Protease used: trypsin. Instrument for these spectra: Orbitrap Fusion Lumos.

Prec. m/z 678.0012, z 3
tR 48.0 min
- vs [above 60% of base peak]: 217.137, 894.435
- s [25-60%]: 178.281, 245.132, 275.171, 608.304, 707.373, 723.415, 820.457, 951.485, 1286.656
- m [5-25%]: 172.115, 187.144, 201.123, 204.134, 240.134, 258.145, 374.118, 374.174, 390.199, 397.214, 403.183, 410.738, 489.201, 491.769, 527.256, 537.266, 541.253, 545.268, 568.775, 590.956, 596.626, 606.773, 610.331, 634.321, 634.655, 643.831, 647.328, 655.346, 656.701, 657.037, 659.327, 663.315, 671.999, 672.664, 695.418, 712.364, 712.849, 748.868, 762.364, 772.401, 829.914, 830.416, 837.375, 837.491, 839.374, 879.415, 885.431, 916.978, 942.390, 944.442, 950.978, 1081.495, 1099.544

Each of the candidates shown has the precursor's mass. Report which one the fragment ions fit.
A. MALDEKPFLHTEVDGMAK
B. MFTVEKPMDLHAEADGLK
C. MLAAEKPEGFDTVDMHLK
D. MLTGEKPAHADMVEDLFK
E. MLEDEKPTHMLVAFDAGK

E, sequence MLEDEKPTHMLVAFDAGK. Matched b and y ions per candidate: 1 for A, 1 for B, 3 for C, 4 for D and 23 for E.

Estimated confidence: 99%
Fragment ions: y_2 at 204.134, a_2 at 217.137, b_2 at 245.132, y_3-NH3 at 258.145, y_3 at 275.171, int EDE at 374.118, b_3 at 374.174, y_4 at 390.199, b_4 at 489.201, y_5 at 537.266, b_9(2+) at 541.253, y_16(3+) at 596.626, b_10(2+) at 606.773, y_6 at 608.304, y_17(3+) at 634.321, y_17(3+) isotope at 634.655, y_12(2+) at 643.831, b_11(2+) at 663.315, p-H2O(3+) at 671.999, y_7 at 707.373, b_12(2+) at 712.849, y_14(2+) at 772.401, y_8 at 820.457, y_15(2+) at 829.914, y_15(2+) isotope at 830.416, b_15(2+) at 879.415, y_16-H2O(2+) at 885.431, y_16(2+) at 894.435, b_8 at 944.442, y_17(2+) at 950.978, y_17(2+) isotope at 951.485, b_9 at 1081.495, y_12 at 1286.656